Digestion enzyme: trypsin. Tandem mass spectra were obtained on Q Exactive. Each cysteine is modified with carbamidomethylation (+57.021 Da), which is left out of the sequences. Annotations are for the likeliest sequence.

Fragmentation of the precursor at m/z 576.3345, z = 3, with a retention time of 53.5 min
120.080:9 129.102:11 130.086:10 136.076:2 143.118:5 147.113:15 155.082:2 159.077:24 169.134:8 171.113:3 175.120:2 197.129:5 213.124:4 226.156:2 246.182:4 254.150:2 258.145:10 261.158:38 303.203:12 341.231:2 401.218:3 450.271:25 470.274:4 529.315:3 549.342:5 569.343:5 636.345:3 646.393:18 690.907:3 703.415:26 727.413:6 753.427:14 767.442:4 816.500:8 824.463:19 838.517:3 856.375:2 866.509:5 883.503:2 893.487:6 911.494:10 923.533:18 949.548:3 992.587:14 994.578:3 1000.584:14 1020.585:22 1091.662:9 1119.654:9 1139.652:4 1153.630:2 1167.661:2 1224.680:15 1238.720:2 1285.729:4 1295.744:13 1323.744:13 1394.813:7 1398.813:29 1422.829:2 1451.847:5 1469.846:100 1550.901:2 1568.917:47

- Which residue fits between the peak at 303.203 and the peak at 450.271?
  Subtraction gives 147.068, which matches the residue mass of phenylalanine (F) (147.068).

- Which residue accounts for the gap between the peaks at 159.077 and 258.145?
  They sit 99.068 apart, and that matches valine (V) (residue mass 99.068).

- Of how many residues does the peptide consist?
  Peptide length = 17 residues.

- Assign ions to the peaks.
  y1: 147.113
y2: 246.182
y3: 303.203
y4: 450.271
y5: 549.342
y6: 646.393
y7: 703.415
y8: 816.500
y10: 1000.584
y12: 1285.729
y13: 1398.813
y14: 1469.846
y15: 1568.917
b2: 159.077
b3: 258.145
b7: 727.413
b8: 824.463
b9: 911.494
y1-H2O: 129.102
y1-NH3: 130.086
y13-H2O++: 690.907
y14-H2O: 1451.847
y15-H2O: 1550.901
b9-H2O: 893.487
a9: 883.503
internal-AV-CO: 143.118
internal-GP: 155.082
internal-PV-CO: 169.134
internal-AV: 171.113
internal-PV: 197.129
internal-GPV: 254.150
internal-ALR: 341.231
internal-GPVF: 401.218
internal-ALRE: 470.274
F immonium: 120.080

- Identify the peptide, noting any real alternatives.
  * SAVALREPSLGPVFGVK (very high)

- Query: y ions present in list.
  y1, y2, y3, y4, y5, y6, y7, y8, y10, y12, y13, y14 and y15.

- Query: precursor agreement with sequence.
  Calculated m/z 576.3332 implies an error of +2.3 ppm.